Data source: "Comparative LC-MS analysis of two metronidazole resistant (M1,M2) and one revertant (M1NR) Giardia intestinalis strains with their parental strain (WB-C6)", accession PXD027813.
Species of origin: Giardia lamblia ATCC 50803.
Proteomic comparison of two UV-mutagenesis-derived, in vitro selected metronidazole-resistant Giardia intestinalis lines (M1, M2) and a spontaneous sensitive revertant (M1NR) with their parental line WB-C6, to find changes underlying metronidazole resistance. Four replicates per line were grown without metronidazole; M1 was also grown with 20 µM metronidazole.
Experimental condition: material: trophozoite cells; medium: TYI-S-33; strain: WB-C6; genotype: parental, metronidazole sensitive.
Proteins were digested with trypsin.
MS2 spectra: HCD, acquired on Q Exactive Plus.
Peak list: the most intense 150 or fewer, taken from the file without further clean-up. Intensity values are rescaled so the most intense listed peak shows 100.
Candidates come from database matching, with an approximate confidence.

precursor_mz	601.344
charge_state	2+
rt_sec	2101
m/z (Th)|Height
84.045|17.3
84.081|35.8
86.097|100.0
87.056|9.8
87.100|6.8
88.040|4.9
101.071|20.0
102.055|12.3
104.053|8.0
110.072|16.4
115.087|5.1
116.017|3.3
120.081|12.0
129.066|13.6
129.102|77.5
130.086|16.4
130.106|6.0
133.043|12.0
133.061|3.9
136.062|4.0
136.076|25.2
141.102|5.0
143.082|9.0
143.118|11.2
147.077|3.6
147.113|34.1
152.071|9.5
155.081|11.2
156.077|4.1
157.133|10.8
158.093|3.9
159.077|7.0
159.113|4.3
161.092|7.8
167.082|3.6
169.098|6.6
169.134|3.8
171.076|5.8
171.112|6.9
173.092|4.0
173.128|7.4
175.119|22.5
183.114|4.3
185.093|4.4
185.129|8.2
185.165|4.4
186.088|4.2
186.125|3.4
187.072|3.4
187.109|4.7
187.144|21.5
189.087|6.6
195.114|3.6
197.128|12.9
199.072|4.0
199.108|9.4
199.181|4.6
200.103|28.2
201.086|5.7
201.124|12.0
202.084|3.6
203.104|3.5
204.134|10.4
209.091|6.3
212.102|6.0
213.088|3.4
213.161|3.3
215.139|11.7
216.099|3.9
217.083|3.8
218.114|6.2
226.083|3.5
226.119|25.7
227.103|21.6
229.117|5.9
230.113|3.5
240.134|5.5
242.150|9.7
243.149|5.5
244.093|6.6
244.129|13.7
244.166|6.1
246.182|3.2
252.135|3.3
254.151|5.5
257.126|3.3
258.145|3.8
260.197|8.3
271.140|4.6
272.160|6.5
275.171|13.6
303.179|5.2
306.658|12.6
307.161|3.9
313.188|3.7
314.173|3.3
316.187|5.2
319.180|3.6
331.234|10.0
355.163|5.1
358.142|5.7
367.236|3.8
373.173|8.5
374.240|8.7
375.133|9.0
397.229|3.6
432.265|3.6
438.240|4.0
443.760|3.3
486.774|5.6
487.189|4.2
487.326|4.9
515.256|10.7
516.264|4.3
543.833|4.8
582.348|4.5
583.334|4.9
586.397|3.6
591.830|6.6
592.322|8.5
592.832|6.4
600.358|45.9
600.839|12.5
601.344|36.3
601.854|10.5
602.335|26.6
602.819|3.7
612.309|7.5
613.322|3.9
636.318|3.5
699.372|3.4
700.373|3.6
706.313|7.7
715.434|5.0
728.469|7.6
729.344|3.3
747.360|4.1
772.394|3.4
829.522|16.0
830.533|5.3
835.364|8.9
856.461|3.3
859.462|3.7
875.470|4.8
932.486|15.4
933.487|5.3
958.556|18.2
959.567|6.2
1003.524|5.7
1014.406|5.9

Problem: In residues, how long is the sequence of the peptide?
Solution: Its length is 11 residues.

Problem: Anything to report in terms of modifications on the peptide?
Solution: No modifications to list.

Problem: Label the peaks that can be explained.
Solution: y1 +K (147.113), y2 +L (260.197), y3 +A (331.234), y7 (728.469), y8 +T (829.522), y9 +E (958.556), y10++ +K (543.833), b2 +DK (244.129), b3 +E (373.173), b7 (772.394), y1-H2O (129.102), y1-NH3 (130.086), b2-H2O (226.119), b2-NH3 (227.103), b3-H2O (355.163), a1 (88.040), precursor++ (601.344), Imm-E-H2O (84.045), Imm-K-NH3 (84.081), Imm-L/I (86.097), Imm-Q (101.071), Imm-E (102.055), Imm-L/I M+1 (87.100), y1-H2O M+1 (130.106), y8 M+1 (830.533), y9 M+1 (959.567)

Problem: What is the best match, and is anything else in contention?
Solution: DKETGQIVALK (prob. 99%)